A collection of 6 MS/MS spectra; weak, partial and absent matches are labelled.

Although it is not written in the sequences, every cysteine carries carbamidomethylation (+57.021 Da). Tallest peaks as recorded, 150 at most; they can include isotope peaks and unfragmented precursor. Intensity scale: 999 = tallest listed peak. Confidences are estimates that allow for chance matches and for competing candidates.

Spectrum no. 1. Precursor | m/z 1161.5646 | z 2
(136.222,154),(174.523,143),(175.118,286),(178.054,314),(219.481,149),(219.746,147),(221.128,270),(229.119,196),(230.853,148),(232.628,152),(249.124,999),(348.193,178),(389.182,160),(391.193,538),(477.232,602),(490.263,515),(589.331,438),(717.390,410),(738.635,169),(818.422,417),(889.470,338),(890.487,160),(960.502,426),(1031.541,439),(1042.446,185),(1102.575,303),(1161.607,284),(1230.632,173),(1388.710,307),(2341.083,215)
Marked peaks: 175.118 -> y1; 391.193 -> y3; 490.263 -> y4; 589.331 -> y5; 717.390 -> y7; 818.422 -> y8; 889.470 -> y9; 960.502 -> y10; 1031.541 -> y11; 1102.575 -> y12; 1230.632 -> y13; 1388.710 -> y15; 249.124 -> b2; 348.193 -> b3; 477.232 -> b4; 221.128 -> a2; 229.119 -> int. VE
Proposed peptides:
1. TFVEVDENGTQAAAATGAVVSER (confidence 0.99)

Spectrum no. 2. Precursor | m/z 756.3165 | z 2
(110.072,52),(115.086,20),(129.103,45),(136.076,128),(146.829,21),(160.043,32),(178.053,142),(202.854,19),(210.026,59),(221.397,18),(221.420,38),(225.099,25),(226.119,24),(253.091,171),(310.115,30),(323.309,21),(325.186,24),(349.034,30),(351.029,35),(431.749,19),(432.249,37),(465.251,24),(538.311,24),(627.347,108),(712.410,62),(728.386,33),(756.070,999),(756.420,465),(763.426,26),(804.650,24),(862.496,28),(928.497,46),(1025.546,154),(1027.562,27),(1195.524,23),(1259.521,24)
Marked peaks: 1259.521 -> y11; 253.091 -> b2; 310.115 -> b3; 225.099 -> a2; 110.072 -> immonium H
Proposed peptides:
1. DHGESFM(ox)MLESGR (confidence 0.30)
2. DHGESFMM(ox)LESGR (confidence 0.30)
Localization is not certain.

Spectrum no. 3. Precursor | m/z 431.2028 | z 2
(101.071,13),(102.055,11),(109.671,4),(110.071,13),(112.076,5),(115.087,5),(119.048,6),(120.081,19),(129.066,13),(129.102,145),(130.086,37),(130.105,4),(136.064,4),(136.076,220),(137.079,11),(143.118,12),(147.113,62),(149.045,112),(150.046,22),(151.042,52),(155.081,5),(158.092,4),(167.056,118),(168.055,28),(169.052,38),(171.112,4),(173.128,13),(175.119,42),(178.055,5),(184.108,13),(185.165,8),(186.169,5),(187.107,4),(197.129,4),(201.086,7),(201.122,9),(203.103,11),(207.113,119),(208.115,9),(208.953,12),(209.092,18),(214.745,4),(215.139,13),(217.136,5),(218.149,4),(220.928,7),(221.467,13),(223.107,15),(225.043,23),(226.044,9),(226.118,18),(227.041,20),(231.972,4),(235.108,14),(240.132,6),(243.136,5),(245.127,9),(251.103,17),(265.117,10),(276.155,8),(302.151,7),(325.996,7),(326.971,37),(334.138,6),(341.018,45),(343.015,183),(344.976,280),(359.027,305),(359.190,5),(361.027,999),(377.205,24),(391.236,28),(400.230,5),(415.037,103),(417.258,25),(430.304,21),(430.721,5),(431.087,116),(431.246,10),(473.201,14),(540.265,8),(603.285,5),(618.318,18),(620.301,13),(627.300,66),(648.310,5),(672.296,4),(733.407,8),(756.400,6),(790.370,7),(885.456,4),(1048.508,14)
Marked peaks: 147.113 -> y1; 276.155 -> y2; 377.205 -> y3; 540.265 -> y4; 627.300 -> y5; 790.370 -> y6; 235.108 -> b2; 129.102 -> y1-H2O; 130.086 -> y1-NH3; 359.190 -> y3-H2O; 207.113 -> a2; 102.055 -> immonium E; 136.076 -> immonium Y; 130.105 -> y1-H2O isotope; 137.079 -> immonium Y isotope; 208.115 -> a2 isotope
Proposed peptides:
1. AYSYTEK (confidence 0.90)

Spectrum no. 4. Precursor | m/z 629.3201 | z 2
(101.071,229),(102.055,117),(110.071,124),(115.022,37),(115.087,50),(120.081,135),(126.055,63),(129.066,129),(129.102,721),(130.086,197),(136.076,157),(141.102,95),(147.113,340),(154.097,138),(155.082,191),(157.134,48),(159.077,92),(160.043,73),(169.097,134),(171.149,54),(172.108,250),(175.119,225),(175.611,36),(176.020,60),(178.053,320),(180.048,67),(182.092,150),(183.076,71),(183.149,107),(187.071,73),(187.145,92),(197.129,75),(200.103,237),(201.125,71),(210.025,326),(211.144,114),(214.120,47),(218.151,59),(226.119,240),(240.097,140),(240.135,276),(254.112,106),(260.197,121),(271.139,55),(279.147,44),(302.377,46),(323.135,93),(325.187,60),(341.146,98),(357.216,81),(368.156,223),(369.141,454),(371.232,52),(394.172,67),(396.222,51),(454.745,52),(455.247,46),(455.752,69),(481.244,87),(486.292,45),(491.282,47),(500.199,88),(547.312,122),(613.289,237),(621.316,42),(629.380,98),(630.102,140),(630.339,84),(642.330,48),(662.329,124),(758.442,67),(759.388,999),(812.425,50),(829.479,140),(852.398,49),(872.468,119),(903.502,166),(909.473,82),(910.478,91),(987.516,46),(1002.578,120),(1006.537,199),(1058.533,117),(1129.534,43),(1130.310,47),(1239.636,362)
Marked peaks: 147.113 -> y1; 260.197 -> y2; 547.312 -> y5; 662.329 -> y6; 759.388 -> y7; 872.468 -> y8; 987.516 -> y9; 1058.533 -> y10; 200.103 -> b2; 271.139 -> b3; 129.102 -> y1-H2O; 130.086 -> y1-NH3; 371.232 -> y3-H2O; 182.092 -> b2-H2O; 183.076 -> b2-NH3; 254.112 -> b3-NH3; 368.156 -> b4-H2O; 369.141 -> b4-NH3; 481.244 -> b5-H2O; 101.071 -> a1; 172.108 -> a2; 500.199 -> int. PDSAE; 102.055 -> immonium E
Proposed peptides:
1. QAADLPDSAELK (confidence 0.99)

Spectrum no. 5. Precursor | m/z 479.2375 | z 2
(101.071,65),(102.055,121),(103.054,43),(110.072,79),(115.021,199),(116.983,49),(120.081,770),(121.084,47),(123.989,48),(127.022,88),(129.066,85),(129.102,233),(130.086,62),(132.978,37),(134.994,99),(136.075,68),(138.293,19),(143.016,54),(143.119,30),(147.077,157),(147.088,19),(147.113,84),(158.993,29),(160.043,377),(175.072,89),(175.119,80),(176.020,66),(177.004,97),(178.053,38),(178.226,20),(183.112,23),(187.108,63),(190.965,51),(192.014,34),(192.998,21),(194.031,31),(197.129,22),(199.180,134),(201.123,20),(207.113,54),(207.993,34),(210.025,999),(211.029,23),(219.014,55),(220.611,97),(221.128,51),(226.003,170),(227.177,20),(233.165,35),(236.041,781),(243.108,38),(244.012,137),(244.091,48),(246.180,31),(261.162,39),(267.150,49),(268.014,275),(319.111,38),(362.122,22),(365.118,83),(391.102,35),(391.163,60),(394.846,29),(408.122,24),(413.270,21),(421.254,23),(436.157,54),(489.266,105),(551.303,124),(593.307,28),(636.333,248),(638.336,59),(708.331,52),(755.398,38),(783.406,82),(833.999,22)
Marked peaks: 147.113 -> y1; 246.180 -> y2; 489.266 -> y4; 636.333 -> y5; 783.406 -> y6; 175.072 -> b2; 129.102 -> y1-H2O; 130.086 -> y1-NH3; 147.077 -> a2; 391.163 -> int. FDQ; 101.071 -> immonium Q; 120.081 -> immonium F; 121.084 -> immonium F isotope
Proposed peptides:
1. SSFFDQVK (confidence 0.98)

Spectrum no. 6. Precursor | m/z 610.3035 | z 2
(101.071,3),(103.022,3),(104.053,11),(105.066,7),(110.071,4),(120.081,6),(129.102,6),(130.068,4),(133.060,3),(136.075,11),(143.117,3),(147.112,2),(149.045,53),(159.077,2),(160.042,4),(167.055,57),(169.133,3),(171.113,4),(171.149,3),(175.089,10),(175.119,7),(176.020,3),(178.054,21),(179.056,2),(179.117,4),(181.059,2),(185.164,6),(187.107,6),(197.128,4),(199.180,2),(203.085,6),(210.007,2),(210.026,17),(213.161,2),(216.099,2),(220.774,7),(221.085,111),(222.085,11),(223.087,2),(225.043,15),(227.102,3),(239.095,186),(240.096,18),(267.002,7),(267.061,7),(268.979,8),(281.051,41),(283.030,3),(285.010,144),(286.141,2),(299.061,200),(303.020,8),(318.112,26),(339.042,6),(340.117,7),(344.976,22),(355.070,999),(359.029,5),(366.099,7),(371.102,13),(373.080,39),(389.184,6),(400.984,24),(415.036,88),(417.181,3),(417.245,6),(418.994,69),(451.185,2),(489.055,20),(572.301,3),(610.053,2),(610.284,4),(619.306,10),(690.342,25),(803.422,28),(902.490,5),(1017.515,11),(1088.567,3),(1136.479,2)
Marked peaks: 175.119 -> y1; 417.245 -> y3; 619.306 -> y5; 690.342 -> y6; 803.422 -> y7; 902.490 -> y8; 1017.515 -> y9; 1088.567 -> y10; 203.085 -> b2; 318.112 -> b3; 417.181 -> b4; 175.089 -> a2; 389.184 -> a4; 104.053 -> immonium M
Proposed peptides:
1. MADVLASDLER (confidence 0.90)

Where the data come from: Peptides were generated by digestion with trypsin. Source instrument: Orbitrap Fusion. Multiply charged fragments may be listed at their singly charged m/z, since the data were charge-deconvoluted.